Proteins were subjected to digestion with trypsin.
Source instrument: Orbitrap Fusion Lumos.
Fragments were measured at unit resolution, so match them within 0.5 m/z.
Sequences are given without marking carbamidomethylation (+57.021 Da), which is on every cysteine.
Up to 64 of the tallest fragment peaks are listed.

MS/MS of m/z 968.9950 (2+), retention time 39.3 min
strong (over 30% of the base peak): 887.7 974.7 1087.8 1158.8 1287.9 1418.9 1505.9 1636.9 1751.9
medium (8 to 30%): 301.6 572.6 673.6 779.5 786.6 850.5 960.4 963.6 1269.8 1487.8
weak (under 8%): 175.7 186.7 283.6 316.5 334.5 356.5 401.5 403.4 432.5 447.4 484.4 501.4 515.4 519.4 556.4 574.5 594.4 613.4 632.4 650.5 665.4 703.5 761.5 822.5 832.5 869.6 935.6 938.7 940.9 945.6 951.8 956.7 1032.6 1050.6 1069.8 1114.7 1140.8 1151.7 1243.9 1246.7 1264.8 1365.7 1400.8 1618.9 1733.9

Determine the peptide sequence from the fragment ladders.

Precursor: m/z 968.9950; charge: 2+; neutral mass: 1935.975 Da.

y series, reading in from the C-terminus, initial value water plus a proton (19.018):
y ion 401.5: +382.5 = unidentified residues
y ion 515.4: +113.9 = N
y ion 572.6: +57.2 = G
y ion 673.6: +101.0 = T
y ion 786.6: +113.0 = L/I
y ion 887.7: +101.1 = T
y ion 974.7: +87.0 = S
y ion 1087.8: +113.1 = L/I
y ion 1158.8: +71.0 = A
y ion 1287.9: +129.1 = E
y ion 1418.9: +131.0 = M
y ion 1505.9: +87.0 = S
y ion 1636.9: +131.0 = M
y ion 1751.9: +115.0 = D
Subtract the last y ion from the whole peptide (MH+): 185.1 = a mass that would fit A + N, or G + K/Q

b series, reading in from the N-terminus, initial value a proton (1.007):
b ion 519.4: +518.4 = unidentified residues
b ion 650.5: +131.1 = M
b ion 779.5: +129.0 = E
b ion 850.5: +71.0 = A
b ion 963.6: +113.1 = L/I
b ion 1050.6: +87.0 = S
b ion 1151.7: +101.1 = T
b ion 1264.8: +113.1 = L/I
b ion 1365.7: +100.9 = T

That gives (185.1 Da)DMSMEALSTLTGN(382.5 Da); these steps do not settle the rest. I and L are not distinguished.

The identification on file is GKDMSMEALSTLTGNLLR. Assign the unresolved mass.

The gap of 185.1 is GK, calculated 185.116.
The gap of 382.5 is LLR, calculated 382.269.
Peptide mass: 1935.976 Da (calculated).

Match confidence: high, 99%
Fragment assignments:
974.7: y9
1158.8: y11
1505.9: y14
1287.9: y12
1087.8: y10
1418.9: y13
1751.9: y16
887.7: y8
1636.9: y15
673.6: y6
786.6: y7
572.6: y5
963.6: b9
850.5: b8
960.4: precursor-H2O^2+
1269.8: y12-H2O
779.5: b7
1487.8: y14-H2O
650.5: b6
519.4: b5
832.5: b8-H2O
1050.6: b10
945.6: b9-H2O
501.4: b5-H2O
956.7: y9-H2O
935.6: a9
1140.8: y11-H2O
632.4: b6-H2O
1264.8: b12
1069.8: y10-H2O
1400.8: y13-H2O
869.6: y8-H2O
761.5: b7-H2O
1151.7: b11
515.4: y4
1032.6: b10-H2O
822.5: a8
401.5: y3
1365.7: b13
1246.7: b12-H2O